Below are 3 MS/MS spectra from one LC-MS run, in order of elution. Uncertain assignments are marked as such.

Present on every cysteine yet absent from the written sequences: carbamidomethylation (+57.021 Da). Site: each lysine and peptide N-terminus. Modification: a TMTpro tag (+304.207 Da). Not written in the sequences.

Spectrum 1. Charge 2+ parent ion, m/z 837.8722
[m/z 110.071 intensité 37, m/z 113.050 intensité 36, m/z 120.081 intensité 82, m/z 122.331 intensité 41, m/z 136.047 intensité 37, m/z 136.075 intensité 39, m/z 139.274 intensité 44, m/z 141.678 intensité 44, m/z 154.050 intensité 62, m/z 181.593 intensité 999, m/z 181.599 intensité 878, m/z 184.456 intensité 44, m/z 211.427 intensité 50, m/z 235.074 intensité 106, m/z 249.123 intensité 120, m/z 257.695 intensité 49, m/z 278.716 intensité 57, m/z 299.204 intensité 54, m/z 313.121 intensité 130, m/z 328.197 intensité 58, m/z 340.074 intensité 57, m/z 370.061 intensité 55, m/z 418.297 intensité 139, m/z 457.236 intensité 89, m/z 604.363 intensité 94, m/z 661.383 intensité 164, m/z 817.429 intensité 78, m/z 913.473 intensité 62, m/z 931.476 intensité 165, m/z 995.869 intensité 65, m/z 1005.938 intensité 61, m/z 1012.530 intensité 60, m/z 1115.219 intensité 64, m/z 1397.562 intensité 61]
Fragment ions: {"313.121": "y2 +M(ox)F", "418.297": "b1 +I", "604.363": "b3 +EG", "661.383": "b4 +G", "249.123": "y2-CH4SO", "817.429": "b6-H3PO4", "931.476": "b7-H3PO4", "120.081": "immonium F"}
Hits: {"IEGGSS(ph)NVFSM(ox)F": 0.45, "IEGGS(ph)SNVFSM(ox)F": 0.40, "IEGGSSNVFS(ph)M(ox)F": 0.10}
The peaks do not settle the modification site.

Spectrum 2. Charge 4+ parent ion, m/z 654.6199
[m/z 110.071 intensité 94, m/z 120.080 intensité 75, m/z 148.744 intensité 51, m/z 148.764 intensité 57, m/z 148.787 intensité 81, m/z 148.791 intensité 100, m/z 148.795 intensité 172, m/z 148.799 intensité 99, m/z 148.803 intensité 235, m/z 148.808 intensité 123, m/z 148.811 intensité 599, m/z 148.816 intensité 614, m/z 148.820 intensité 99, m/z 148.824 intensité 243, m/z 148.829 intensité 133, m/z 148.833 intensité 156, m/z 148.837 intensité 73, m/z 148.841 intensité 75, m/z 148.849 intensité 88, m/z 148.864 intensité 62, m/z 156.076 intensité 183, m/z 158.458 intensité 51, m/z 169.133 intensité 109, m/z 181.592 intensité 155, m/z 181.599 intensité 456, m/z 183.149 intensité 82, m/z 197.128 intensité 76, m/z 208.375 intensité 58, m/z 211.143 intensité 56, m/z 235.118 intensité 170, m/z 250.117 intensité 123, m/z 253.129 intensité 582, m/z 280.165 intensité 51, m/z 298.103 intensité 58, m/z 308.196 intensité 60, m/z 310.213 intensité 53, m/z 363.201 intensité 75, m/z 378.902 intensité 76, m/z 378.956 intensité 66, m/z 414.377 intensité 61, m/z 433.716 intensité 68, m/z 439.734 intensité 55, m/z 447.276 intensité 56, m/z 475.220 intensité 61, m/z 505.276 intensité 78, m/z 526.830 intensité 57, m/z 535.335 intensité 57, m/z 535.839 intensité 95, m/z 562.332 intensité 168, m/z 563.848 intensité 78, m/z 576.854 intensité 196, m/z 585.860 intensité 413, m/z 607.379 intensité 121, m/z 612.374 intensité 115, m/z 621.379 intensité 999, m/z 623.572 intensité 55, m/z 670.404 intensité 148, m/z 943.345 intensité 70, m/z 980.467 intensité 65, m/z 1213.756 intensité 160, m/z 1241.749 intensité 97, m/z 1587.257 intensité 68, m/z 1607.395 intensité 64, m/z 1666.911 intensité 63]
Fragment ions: {"156.076": "y1 +H", "253.129": "y2 +P", "562.332": "y5 +PVI", "535.335": "b7²⁺", "585.860": "b8²⁺ +T", "1241.749": "b9 +A", "621.379": "b9²⁺", "235.118": "y2-H2O", "576.854": "b8-H2O²⁺", "612.374": "b9-H2O²⁺", "1213.756": "a9", "308.196": "internal-PIP", "310.213": "internal-LPV", "110.071": "immonium H"}
Hits: {"RPIPISTTAPPIQS(ph)PLPVIPH": 0.90}
Chemical formula: C112[13C]7H197N28[15N]2O33P
Monoisotopic mass: 2614.4573 Da
Precursor error: -2.6 ppm
Intensity explained: 36%
Cleavages seen: 6 of 20
Protein's organism: Mus musculus
Residues the ladder does not order: R1-T7, P10-L16, P17-I19

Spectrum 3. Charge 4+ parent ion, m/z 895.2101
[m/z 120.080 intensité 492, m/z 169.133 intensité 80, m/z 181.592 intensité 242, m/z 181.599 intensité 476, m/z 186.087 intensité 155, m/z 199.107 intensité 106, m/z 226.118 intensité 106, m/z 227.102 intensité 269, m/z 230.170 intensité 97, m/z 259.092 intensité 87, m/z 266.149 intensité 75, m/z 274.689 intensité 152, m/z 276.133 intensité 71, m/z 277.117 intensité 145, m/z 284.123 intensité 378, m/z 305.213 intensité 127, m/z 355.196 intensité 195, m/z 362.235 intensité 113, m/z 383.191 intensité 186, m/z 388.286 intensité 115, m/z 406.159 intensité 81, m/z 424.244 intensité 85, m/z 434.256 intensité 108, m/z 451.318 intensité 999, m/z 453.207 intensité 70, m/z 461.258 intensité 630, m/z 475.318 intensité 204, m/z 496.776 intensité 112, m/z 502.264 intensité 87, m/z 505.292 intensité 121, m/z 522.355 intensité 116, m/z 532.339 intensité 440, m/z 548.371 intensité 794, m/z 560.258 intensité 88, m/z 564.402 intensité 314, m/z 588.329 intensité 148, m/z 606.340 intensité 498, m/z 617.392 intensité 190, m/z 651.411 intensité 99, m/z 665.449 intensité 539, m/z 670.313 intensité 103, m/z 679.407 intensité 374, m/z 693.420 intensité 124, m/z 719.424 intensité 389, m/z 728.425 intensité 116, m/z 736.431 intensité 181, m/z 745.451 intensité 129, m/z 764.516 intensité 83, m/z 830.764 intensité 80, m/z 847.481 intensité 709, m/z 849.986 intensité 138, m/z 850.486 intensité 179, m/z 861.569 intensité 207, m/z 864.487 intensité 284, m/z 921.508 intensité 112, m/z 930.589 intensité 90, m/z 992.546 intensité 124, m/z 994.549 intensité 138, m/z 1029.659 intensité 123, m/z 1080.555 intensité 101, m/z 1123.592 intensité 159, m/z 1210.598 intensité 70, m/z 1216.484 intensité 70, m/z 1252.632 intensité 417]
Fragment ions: {"451.318": "y1 +K", "564.402": "y2 +I", "665.449": "y3 +T", "764.516": "y4 +V", "861.569": "y5 +P", "434.256": "b1 +E", "505.292": "b2 +A", "606.340": "b3 +T", "719.424": "b4 +L", "847.481": "b5 +Q", "994.549": "b6 +F", "1123.592": "b7 +E", "1252.632": "b8 +E", "930.589": "y6-H3PO4", "1029.659": "y7-H3PO4", "849.986": "y15-H3PO4²⁺", "588.329": "b3-H2O", "199.107": "internal-EP-CO", "226.118": "internal-PGA", "227.102": "internal-EP", "259.092": "internal-EE", "276.133": "internal-QF", "277.117": "internal-FE", "284.123": "internal-PEG", "383.191": "internal-PEGV", "406.159": "internal-FEE", "120.080": "immonium F", "305.213": "tag ion", "850.486": "y15-H3PO4²⁺+i"}
Hits: {"EATLQFEEPEGVFPGASSAAQVS(ph)PVTIK": 0.98}
Chemical formula: C145[13C]14H252N33[15N]4O53P
Monoisotopic mass: 3576.8250 Da
Precursor error: -3.8 ppm
Intensity explained: 53%
Cleavages seen: 13 of 27
Protein's organism: Mus musculus
Residues the ladder does not order: P9-S23

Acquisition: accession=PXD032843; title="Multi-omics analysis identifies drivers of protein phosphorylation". Taxon: Mus musculus. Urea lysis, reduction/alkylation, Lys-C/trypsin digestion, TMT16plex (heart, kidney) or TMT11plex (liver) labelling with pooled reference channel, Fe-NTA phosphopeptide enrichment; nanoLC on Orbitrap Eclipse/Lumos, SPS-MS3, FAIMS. enzyme=trypsin. Fragmentation was done with HCD.